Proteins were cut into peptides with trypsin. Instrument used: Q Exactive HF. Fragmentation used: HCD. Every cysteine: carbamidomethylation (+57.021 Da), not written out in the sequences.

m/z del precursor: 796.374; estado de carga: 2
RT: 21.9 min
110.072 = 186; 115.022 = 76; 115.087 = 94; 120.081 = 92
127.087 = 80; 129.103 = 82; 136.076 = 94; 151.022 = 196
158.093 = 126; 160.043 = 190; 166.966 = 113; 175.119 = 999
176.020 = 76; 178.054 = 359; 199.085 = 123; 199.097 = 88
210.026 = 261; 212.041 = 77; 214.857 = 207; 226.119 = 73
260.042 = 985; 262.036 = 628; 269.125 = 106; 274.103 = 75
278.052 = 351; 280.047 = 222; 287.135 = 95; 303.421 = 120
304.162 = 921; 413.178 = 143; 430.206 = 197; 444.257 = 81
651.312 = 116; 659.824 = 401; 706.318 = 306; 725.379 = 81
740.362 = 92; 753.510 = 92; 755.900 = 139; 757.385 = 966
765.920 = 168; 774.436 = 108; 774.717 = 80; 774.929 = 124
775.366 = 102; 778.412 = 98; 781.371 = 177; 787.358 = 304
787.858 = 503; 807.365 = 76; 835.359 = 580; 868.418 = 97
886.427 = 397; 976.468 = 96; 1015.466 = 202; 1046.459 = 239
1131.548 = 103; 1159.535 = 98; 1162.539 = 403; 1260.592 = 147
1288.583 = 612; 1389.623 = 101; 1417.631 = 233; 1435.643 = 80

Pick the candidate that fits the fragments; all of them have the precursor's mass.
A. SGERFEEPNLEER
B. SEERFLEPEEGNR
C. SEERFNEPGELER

The answer is A, SGERFEEPNLEER.

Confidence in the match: almost certain
Annotated peaks: 120.081: immonium F, 158.093: y(1)-NH3+, 175.119: y(1)+, 274.103: b(3)+, 287.135: y(2)-NH3+, 304.162: y(2)+, 413.178: b(4)-NH3+, 430.206: b(4)+, 651.312: y(10)-NH3++, 659.824: y(10)++, 706.318: b(6)+, 740.362: y(6)-NH3+, 757.385: y(6)+, 787.858: precursor-NH3++, 807.365: a(7)+, 835.359: b(7)+, 868.418: y(7)-H2O+, 886.427: y(7)+, 1015.466: y(8)+, 1046.459: b(9)+, 1131.548: a(10)+, 1159.535: b(10)+, 1162.539: y(9)+, 1260.592: a(11)+, 1288.583: b(11)+, 1389.623: a(12)+, 1417.631: b(12)+